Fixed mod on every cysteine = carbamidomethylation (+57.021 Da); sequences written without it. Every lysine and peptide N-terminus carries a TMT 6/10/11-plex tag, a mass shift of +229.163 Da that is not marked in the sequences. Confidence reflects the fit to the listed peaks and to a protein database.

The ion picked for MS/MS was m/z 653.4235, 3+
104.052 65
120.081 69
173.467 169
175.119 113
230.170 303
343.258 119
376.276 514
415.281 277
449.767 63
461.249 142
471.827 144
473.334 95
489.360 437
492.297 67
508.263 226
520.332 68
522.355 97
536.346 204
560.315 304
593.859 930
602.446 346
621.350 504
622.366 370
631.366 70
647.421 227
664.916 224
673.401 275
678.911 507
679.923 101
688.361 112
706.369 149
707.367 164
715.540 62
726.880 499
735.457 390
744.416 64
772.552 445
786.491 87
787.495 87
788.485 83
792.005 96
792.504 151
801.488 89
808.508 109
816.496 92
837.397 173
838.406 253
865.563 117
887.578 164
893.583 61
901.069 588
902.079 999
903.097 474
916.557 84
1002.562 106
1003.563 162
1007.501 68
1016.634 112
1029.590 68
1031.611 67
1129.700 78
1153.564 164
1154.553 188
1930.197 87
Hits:
1. LKELEDGLLLK - 99%
Calculated monoisotopic mass: 1957.2432 Da
Mass error: +2.8 ppm
Bonds covered: 9 of 10
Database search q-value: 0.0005
Precursor neutral mass: 1957.249 Da
Peaks accounted for: y1 = 376.276; y2 = 489.360; y3 = 602.446; y4 = 715.540; y5 = 772.552; y6 = 887.578; y7 = 1016.634; y8 = 1129.700; y10^2 = 808.508; b1 = 343.258; b3^2 = 415.281; b4^2 = 471.827; b5^2 = 536.346; b6^2 = 593.859; b7^2 = 622.366; b8^2 = 678.911; b9^2 = 735.457; b10^2 = 792.005; precursor-H2O^3 = 647.421; intact tag = 230.170; b10^2 iso1 = 792.504

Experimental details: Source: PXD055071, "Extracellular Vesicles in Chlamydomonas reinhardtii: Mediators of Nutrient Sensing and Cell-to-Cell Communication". The sample is from Chlamydomonas reinhardtii. Recorded for this sample: material: extracellular vesicles from culture medium. Protease for the digest: trypsin. Spectra were recorded on Orbitrap Fusion using HCD fragmentation.